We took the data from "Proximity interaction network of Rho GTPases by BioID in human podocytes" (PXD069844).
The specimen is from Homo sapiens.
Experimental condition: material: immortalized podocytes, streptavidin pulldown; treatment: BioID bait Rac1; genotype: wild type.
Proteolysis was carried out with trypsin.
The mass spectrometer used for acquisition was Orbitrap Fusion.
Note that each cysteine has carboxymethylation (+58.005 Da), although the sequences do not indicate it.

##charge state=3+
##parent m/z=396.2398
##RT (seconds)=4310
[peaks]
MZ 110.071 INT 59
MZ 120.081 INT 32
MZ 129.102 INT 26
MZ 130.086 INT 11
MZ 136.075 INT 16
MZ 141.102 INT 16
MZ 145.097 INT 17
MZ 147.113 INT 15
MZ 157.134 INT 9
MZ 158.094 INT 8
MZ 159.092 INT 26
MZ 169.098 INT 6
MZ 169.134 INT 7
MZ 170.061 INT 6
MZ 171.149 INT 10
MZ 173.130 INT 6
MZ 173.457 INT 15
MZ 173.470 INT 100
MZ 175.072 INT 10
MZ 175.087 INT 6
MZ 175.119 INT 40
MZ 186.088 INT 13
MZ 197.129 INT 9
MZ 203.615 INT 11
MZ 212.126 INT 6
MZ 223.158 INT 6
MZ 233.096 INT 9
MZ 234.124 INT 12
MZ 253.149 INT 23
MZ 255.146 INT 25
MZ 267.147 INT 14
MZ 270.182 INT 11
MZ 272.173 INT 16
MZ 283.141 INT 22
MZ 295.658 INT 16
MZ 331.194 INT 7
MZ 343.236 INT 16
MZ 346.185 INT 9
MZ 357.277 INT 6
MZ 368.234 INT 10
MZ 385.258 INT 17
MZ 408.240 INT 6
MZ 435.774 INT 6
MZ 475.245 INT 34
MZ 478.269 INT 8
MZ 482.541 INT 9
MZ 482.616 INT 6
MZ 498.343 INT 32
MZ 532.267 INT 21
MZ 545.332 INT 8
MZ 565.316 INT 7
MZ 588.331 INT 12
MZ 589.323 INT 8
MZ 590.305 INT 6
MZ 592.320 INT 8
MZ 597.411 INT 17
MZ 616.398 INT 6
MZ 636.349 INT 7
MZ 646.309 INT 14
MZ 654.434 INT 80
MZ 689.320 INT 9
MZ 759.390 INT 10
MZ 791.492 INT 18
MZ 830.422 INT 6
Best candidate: PANLHGVILPR (0.99)
PTMs: none
Theoretical neutral mass: 1185.6982 Da
Backbone bonds with an ion: 10 of 10
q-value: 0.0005
From protein: Myotubularin-related protein 10 (MTMR10, Q9NXD2)
Organism: Homo sapiens
Order taken from the database: none
Annotation: 110.071 is imm H, 141.102 is a2, 158.094 is y1-NH3, 169.098 is b2, 175.119 is y1, 255.146 is a3, 267.147 is b5++, 270.182 is internal-GVI, 272.173 is y2, 283.141 is b3, 295.658 is b6++, 368.234 is y3-NH3, 385.258 is y3, 498.343 is y4, 545.332 is y10++, 590.305 is b6, 597.411 is y5, 654.434 is y6, 791.492 is y7